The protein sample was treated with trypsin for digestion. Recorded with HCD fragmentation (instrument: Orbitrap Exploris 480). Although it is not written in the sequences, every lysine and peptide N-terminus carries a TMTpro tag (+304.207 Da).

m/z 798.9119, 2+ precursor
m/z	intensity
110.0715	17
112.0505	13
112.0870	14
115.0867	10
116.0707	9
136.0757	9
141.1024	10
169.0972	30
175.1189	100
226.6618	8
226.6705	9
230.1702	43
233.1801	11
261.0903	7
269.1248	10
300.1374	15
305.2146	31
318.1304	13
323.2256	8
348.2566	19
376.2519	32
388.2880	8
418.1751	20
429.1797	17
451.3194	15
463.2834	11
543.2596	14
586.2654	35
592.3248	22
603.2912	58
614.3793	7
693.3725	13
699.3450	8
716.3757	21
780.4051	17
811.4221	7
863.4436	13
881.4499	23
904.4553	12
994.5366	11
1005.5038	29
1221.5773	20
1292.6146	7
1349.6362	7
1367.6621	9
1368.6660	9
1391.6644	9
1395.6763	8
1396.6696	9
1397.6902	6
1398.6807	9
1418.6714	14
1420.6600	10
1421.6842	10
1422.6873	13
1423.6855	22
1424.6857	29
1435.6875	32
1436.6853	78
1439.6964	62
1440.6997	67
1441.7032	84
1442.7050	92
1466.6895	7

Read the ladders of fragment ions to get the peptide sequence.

The precursor at m/z 798.9119, charge 2+, has a neutral mass of 1595.809 Da.

y series (read from the C-terminus; start 19.018, water plus a proton):
y1 175.1189: +156.1011 = R
y(n) 603.2912: +428.1723 = an unassigned stretch
y(n) 716.3757: +113.0845 = L/I
y(n) 904.4553: +188.0796 = maybe G + M, or S + T; order not shown
y(n) 1005.5038: +101.0485 = T
y(n) 1221.5773: +216.0735 = maybe C + L/I, or D + T, or E + S; order not shown
From the final y ion to the whole peptide (MH+): 375.24 = A with the terminal +304.21

b series (read from the N-terminus; start 1.007, a proton):
b1 376.2519: +375.2446 = A with the terminal +304.21
b2 463.2834: +87.0315 = S
b3 592.3248: +129.0414 = E
b4 693.3725: +101.0477 = T
b5 780.4051: +87.0326 = S
b6 881.4499: +101.0448 = T
b7 994.5366: +113.0867 = L/I

From these steps alone: ASETSTL(428.1723 Da)R. L is written for L/I.

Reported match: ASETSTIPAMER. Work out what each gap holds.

428.1723 = PAME (calculated 428.173)
Its calculated mass is 1595.815 Da, and the precursor gives 1595.809.

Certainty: 0.99
Fragment annotation: 175.1189 y1; 603.2912 y5; 586.2654 y5-NH3; 376.2519 b1; 305.2146 cleaved tag; 1005.5038 y9; 881.4499 b6; 592.3248 b3; 716.3757 y6; 1221.5773 y11; 418.1751 y3-NH3; 348.2566 a1; 429.1797 int. PAME; 780.4051 b5; 300.1374 int. PAM; 112.0870 imm R-NH3; 693.3725 b4; 318.1304 int. SET; 863.4436 b6-H2O; 904.4553 y8; 994.5366 b7; 463.2834 b2; 699.3450 y6-NH3